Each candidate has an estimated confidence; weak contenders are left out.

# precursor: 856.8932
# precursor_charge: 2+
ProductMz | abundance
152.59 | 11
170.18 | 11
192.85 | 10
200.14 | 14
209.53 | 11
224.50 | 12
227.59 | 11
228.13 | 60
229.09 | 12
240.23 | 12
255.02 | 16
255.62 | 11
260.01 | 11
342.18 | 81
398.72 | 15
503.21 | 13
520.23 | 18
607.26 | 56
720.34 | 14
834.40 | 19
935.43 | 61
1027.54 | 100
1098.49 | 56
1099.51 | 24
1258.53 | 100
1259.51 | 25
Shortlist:
  INNLC(cam)YTNISDEEK | 0.95
  LNNLC(cam)YTNISDEEK | 0.05
Monoisotopic mass: 1711.7723 Da; Error: -0.3 ppm; Intensity explained: 63%; Cleavages seen: 9 of 13
Matched peaks, taking the likeliest candidate: a2 at 200.14 | b2 at 228.13 | int(NN) at 229.09 | b3 at 342.18 | y4 at 520.23 | y5 at 607.26 | y6 at 720.34 | y7 at 834.40 | y8 at 935.43 | y9 at 1098.49 | y10 at 1258.53

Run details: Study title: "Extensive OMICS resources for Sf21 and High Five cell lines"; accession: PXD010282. The study's record names Spodoptera frugiperda and Trichoplusia ni. Experimental condition: strain: High Five; material: cells; extract: tryptic peptides, high pH reversed-phase prefractionated; method: MaxQuant Andromeda peak list, HCD FTMS. Enzymatic digestion was performed using trypsin. Where isotope peaks gave a fragment's charge, it was converted to its singly charged m/z.